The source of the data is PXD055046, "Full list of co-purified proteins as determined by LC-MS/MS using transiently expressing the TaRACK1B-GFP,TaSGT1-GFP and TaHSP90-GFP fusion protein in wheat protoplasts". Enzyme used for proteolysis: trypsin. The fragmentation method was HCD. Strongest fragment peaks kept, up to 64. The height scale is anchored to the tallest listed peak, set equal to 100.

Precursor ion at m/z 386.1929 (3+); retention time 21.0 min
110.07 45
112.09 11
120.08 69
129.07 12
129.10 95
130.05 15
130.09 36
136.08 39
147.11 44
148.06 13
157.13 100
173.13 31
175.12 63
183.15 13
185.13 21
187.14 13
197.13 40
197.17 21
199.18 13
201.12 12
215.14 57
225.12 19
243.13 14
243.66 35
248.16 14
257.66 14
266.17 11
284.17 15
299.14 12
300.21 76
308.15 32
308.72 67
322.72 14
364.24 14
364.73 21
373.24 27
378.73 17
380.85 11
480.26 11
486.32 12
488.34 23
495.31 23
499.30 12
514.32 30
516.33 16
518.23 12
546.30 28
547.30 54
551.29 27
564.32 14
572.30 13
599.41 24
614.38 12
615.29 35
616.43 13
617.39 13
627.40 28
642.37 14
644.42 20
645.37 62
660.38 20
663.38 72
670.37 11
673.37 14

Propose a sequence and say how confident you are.
AIELDPSM[Oxidation]HK
How sure: 0.99

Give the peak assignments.
147.11 [y1]; 284.17 [y2]; 518.23 [y4]; 615.29 [y5]; 308.15 [y5++]; 185.13 [b2]; 129.10 [y1-H2O]; 130.09 [y1-NH3]; 551.29 [y5-CH4SO]; 299.14 [y5-H2O++]; 157.13 [a2]; 110.07 [imm(H)]

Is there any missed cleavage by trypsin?
Zero.

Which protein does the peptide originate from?
Protein SGT1 homolog (A0A3B6GRW0), residues 66 to 75 (shared; other genes: 9).

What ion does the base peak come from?
m/z 157.13 represents a2, namely the first 2 residues (AI), charge 1+, minus CO.

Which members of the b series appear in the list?
b2.